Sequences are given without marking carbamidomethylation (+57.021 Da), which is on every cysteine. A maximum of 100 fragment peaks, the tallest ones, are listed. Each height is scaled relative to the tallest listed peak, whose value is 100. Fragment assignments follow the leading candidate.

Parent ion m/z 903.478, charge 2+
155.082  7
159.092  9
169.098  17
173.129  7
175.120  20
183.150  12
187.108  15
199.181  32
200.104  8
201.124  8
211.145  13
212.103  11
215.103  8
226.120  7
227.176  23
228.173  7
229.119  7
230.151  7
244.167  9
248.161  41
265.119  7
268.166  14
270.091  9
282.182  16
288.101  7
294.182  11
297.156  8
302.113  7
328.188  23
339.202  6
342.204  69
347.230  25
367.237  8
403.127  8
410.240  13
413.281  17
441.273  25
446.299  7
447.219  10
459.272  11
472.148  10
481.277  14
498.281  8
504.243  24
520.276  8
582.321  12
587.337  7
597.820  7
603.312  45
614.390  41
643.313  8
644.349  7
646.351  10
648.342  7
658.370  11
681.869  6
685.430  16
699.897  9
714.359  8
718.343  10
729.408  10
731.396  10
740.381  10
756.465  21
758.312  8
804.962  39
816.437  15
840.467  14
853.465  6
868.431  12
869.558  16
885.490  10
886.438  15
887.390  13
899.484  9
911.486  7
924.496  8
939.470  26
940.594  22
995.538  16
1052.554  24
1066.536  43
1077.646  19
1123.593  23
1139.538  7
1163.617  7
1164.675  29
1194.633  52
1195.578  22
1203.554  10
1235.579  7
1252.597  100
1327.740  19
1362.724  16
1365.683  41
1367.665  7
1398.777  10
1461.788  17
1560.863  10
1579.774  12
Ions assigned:
175.120: y1 +R
459.272: y4 +GLN
587.337: y5 +Q
658.370: y6 +A
729.408: y7 +A
816.437: y8 +S
1066.536: y10 +YS
1195.578: y11 +E
1252.597: y12 +G
1365.683: y13 +L
1579.774: y15 +DV
227.176: b2 +LI
342.204: b3 +D
441.273: b4 +V
886.438: y9-NH3
1235.579: y12-NH3
199.181: a2
413.281: a4
328.188: int(IDV)
Top candidate: LIDVLGEYSSAAQGLNR
Probability correct: 0.99
Modified residues: none
Formula: C78H128N22O27
Monoisotopic mass: 1804.9319 Da
Backbone bonds with an ion: 12 of 16
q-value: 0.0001
Order not shown by the fragments: Y8-S9, G14-N16

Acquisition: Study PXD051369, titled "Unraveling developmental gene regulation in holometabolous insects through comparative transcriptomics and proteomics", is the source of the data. The sample was taken from Bombyx mori. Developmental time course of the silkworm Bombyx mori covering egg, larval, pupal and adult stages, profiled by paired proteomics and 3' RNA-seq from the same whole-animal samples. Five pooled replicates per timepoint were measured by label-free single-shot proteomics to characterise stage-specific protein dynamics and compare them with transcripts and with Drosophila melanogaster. Sample details: material: whole animal; time: pupa, day 3 post-pupation; stage: pupa. The digest was prepared with trypsin. Instrument: Orbitrap Exploris 480; fragmentation: HCD.